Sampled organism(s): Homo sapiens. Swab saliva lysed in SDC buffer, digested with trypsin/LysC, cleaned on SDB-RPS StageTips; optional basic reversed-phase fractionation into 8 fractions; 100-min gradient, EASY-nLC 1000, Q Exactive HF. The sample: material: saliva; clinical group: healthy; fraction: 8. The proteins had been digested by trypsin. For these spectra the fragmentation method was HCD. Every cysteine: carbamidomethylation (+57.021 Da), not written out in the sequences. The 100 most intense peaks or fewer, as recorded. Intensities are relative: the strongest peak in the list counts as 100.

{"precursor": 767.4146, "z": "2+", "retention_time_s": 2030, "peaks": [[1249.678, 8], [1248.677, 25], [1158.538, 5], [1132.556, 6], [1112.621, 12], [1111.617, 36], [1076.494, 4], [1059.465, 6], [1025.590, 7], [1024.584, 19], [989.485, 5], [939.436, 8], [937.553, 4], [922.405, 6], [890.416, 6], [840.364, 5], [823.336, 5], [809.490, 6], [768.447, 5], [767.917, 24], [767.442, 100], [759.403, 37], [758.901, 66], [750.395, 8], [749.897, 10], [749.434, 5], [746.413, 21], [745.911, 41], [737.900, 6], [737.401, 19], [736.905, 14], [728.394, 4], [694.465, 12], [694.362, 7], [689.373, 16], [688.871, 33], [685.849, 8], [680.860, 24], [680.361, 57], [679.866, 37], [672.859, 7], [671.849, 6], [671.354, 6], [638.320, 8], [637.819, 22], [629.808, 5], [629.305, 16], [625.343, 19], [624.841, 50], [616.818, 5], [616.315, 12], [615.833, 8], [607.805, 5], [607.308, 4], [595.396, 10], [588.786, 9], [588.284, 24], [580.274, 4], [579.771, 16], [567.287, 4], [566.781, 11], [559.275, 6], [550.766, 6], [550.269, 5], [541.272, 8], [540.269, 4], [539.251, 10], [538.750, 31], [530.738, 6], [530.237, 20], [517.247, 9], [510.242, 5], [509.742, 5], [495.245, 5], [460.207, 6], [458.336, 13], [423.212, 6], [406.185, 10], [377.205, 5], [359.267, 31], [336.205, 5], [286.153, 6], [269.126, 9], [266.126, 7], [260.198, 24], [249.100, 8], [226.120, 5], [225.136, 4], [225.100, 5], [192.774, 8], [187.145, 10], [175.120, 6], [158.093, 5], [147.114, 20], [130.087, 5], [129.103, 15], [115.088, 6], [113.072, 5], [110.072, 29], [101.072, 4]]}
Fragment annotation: 147.114 [y1], 260.198 [y2], 359.267 [y3], 458.336 [y4], 595.396 [y5], 694.465 [y6], 809.490 [y7], 937.553 [y8], 1024.584 [y9], 1111.617 [y10], 1248.677 [y11], 624.841 [y11^2+], 688.871 [y12^2+], 286.153 [b2], 423.212 [b3], 840.364 [b7], 939.436 [b8], 1076.494 [b9], 538.750 [b9^2+], 588.284 [b10^2+], 637.819 [b11^2+], 694.362 [b12^2+], 129.103 [y1-H2O], 130.087 [y1-NH3], 615.833 [y11-H2O^2+], 679.866 [y12-H2O^2+], 680.361 [y12-NH3^2+], 269.126 [b2-NH3], 406.185 [b3-NH3], 823.336 [b7-NH3], 922.405 [b8-NH3], 1059.465 [b9-NH3], 530.237 [b9-NH3^2+], 1158.538 [b10-NH3], 579.771 [b10-NH3^2+], 629.305 [b11-NH3^2+], 685.849 [b12-NH3^2+], 758.901 [precursor-NH3^2+], 225.100 [internal-HS], 266.126 [internal-QH], 336.205 [internal-VHV], 101.072 [imm Q], 110.072 [imm H], 530.738 [b9-NH3^2+ isotope], 539.251 [b9^2+ isotope], 580.274 [b10-NH3^2+ isotope], 588.786 [b10^2+ isotope], 625.343 [y11^2+ isotope], 629.808 [b11-NH3^2+ isotope], 638.320 [b11^2+ isotope], 680.860 [y12-NH3^2+ isotope], 689.373 [y12^2+ isotope], 759.403 [precursor-NH3^2+ isotope], 1025.590 [y9 isotope], 1112.621 [y10 isotope], 1249.678 [y11 isotope]
Interpretation: R(cit)QHSSQDVHVVLK
Estimated probability: 0.80
Not ruled out: RQ(deam)HSSQDVHVVLK, probability 0.15
Neutral mass: 1532.815 Da